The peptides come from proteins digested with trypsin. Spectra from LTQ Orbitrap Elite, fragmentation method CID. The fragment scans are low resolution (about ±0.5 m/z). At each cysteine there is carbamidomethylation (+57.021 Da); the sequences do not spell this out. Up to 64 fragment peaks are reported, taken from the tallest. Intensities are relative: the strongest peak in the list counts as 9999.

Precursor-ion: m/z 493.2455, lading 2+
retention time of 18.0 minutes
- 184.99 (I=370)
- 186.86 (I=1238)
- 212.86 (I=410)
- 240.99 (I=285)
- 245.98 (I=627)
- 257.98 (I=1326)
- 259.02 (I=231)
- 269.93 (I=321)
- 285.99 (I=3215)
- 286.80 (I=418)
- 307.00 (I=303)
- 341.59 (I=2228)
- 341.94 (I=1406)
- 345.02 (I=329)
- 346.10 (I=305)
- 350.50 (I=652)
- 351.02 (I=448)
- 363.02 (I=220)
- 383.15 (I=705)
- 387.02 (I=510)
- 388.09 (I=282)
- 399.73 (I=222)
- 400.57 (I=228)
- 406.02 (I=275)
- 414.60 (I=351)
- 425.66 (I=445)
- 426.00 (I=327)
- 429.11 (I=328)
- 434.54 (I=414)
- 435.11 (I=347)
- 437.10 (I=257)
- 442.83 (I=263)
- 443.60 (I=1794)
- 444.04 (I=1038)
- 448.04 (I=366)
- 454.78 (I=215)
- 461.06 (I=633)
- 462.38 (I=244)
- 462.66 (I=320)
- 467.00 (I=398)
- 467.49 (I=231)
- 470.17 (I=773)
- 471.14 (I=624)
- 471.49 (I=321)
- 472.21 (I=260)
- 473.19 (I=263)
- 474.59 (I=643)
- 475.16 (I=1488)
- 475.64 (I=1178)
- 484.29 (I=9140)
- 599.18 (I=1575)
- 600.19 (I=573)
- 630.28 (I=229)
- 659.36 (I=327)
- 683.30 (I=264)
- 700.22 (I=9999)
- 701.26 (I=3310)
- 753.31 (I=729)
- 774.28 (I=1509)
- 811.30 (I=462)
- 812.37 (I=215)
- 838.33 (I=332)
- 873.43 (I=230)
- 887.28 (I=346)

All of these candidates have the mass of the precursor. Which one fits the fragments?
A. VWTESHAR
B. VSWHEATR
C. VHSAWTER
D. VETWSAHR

A, sequence VWTESHAR. Totals of matched b and y ions: 11 for A, 6 for B, 4 for C and 5 for D.

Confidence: 0.99
Peak labels:
- 245.98: y2
- 383.15: y3
- 470.17: y4
- 599.18: y5
- 700.22: y6
- 443.60: y7(2+)
- 285.99: b2
- 387.02: b3
- 811.30: b7
- 341.59: y6-18(2+)
- 257.98: a2
- 484.29: precursor-18(2+)
- 600.19: y5 isotope
- 701.26: y6 isotope
- 812.37: b7 isotope